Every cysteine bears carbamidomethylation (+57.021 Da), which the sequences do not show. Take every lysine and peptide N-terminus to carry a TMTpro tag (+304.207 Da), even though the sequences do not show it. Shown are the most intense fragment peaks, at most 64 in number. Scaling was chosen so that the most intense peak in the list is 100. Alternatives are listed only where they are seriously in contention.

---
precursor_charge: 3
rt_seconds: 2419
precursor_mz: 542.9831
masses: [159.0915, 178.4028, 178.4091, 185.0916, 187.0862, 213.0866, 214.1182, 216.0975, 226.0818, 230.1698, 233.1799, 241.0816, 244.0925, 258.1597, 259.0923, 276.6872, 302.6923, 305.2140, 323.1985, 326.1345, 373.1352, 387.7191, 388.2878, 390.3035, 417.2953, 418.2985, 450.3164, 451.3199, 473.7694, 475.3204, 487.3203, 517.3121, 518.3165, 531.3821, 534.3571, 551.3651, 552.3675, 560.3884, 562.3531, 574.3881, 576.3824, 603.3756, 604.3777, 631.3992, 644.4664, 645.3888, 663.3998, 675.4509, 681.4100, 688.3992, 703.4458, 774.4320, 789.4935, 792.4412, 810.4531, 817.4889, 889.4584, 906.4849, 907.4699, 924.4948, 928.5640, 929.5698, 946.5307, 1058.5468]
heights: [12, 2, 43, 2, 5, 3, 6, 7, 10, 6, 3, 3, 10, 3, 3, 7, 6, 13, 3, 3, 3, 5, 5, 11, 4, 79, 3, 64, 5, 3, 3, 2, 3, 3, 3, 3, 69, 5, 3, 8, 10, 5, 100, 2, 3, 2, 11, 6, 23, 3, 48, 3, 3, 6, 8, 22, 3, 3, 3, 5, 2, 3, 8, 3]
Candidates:
1. IWVNEETK: 99%
PTMs: only the fixed ones
Elemental formula: C62[13C]14H121N13[15N]4O21
Theoretical neutral mass: 1625.9274 Da
Explained intensity: 78%
Protein match: Dipeptidyl peptidase 9 (DPP9, Q86TI2)
Taxon: Homo sapiens
Observed mass: 1625.927 Da
Peak labels:
451.3199	y1
552.3675	y2
276.6872	y2++
681.4100	y3
810.4531	y4
924.4948	y5
418.2985	b1
604.3777	b2
703.4458	b3
817.4889	b4
946.5307	b5
534.3571	y2-H2O
663.3998	y3-H2O
792.4412	y4-H2O
906.4849	y5-H2O
907.4699	y5-NH3
1058.5468	b6-NH3
390.3035	a1
576.3824	a2
675.4509	a3
789.4935	a4
214.1182	int. VN
216.0975	int. NE-CO
226.0818	int. NE-H2O
241.0816	int. EE-H2O
244.0925	int. NE
259.0923	int. EE
373.1352	int. NEE
159.0915	imm(W)
305.2140	tag ion

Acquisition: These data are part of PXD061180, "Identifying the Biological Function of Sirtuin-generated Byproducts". The sample material stems from Homo sapiens. The sample: strain: HCT116; material: cell lysate; extract: soluble fraction after 48-58 °C heat gradient; multiplexed treatments: water control, O-acetyl-ADP-ribose, ADP-ribose, nicotinamide, NAD, AMP (1 mM each). Protease for the digest: trypsin. Instrument: Orbitrap Fusion Lumos (fragmentation by HCD).